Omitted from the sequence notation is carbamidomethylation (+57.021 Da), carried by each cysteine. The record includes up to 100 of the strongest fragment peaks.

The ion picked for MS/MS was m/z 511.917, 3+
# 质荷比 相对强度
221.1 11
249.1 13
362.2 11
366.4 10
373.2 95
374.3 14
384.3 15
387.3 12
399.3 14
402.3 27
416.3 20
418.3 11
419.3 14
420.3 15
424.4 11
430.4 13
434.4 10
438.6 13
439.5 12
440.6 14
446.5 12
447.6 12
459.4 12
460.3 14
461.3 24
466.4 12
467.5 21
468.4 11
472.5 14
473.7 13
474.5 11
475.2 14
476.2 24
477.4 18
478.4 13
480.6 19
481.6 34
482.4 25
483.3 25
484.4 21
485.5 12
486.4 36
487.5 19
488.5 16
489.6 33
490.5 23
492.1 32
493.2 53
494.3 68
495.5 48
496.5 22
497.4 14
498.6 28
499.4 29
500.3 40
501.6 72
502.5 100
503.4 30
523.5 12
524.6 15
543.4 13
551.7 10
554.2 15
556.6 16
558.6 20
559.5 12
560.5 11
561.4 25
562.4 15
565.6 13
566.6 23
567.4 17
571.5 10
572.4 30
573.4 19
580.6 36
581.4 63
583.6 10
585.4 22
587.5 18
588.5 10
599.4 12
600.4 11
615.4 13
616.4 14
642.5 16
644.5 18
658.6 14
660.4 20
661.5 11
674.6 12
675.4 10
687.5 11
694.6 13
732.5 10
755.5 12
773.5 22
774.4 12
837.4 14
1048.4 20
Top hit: SGASVGIDDM[Oxidation]VIPEK
Chance of being right: 0.99
PTMs: oxidation on M10
Calculated mass: 1532.7392 Da
Explained intensity: 19%
Backbone bonds with an ion: 10 of 14
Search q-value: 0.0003
Precursor neutral mass: 1532.729 Da
Peak assignments:
- 373.2: y3
- 486.4: y4
- 585.4: y5
- 732.5: y6
- 424.4: y7 2+
- 481.6: y8 2+
- 616.4: y11 2+
- 402.3: b5
- 459.4: b6
- 572.4: b7
- 687.5: b8
- 581.4: b12 2+
- 694.6: b14 2+
- 374.3: y3 isotope

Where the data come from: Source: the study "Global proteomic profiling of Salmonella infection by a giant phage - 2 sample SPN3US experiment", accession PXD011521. Protein cleavage by trypsin. Instrument for these spectra: LTQ Orbitrap Velos. Fragment masses are of low resolution, good to about 0.5 m/z.